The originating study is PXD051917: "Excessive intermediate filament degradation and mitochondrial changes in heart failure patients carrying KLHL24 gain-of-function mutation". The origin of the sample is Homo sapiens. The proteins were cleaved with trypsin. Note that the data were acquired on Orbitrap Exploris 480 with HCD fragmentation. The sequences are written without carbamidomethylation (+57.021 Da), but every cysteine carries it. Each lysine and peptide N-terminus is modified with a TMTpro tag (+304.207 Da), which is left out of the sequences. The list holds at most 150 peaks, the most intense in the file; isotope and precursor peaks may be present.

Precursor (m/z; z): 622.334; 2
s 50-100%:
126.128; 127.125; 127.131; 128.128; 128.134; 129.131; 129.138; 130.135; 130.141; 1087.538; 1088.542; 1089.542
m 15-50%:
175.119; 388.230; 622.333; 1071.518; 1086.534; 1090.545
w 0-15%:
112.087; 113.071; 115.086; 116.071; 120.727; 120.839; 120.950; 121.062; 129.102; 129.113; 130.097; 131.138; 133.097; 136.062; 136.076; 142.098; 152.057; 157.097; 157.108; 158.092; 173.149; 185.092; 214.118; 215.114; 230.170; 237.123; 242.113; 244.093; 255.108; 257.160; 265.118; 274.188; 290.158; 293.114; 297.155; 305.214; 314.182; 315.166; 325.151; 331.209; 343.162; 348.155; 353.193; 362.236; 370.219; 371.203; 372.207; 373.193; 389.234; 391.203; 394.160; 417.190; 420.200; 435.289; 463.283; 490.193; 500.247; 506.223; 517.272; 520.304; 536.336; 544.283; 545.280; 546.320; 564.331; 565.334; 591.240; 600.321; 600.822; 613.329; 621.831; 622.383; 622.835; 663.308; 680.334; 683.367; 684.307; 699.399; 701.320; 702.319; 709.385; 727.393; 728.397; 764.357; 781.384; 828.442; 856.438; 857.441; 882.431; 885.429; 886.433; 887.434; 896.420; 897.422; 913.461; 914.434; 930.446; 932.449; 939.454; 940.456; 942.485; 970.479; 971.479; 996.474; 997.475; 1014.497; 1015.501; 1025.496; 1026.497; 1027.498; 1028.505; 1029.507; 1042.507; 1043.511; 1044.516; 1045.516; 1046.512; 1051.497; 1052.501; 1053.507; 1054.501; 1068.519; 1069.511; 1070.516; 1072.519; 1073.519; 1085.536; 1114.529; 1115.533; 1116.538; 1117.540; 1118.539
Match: GTTYEGGVR, probability 0.99
Modified residues: only the fixed ones
Formula: C47[13C]7H87N13[15N]2O18
Calculated monoisotopic mass: 1242.6529 Da
Share of listed intensity explained: 65%
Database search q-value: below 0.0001
Observed mass: 1242.653 Da
Annotation: reporter ion (127.125), reporter ion (128.128), reporter ion (128.134), reporter ion (129.138), reporter ion (127.131), reporter ion (126.128), reporter ion (129.131), reporter ion (130.141), reporter ion (130.135), y4 (388.230), y1 (175.119), prec(2+) (622.333), prec(2+) iso1 (622.835), b3 (564.331), immonium Y (136.076), y1-NH3 (158.092), b7 (970.479), y4-NH3 (371.203), b4 (727.393), b5 (856.438), y6 (680.334), immonium R-NH3 (112.087), y2-NH3 (257.160), b3-H2O (546.320), b2 (463.283), y4 iso1 (389.234), y5 (517.272), y7 (781.384), b1 (362.236), a4 (699.399), y3-NH3 (314.182), y3 (331.209), y8 (882.431), tag ion (305.214), b6 (913.461), b7 iso1 (971.479), reporter ion (131.138), y2 (274.188), y5-NH3 (500.247), b4 iso1 (728.397), prec-H2O(2+) (613.329), internal-EGG (244.093), internal-GGV (214.118), y6-NH3 (663.308), a3 (536.336), y4-NH3 iso1 (372.207), b4-H2O (709.385), a2 (435.289), y7-NH3 (764.357), a7 (942.485), internal-EGGV (343.162), immonium R (129.113), y1-H2O (157.108), internal-TYE (394.160), b3 iso1 (565.334), b5 iso1 (857.441), a5 (828.442), y4-H2O (370.219)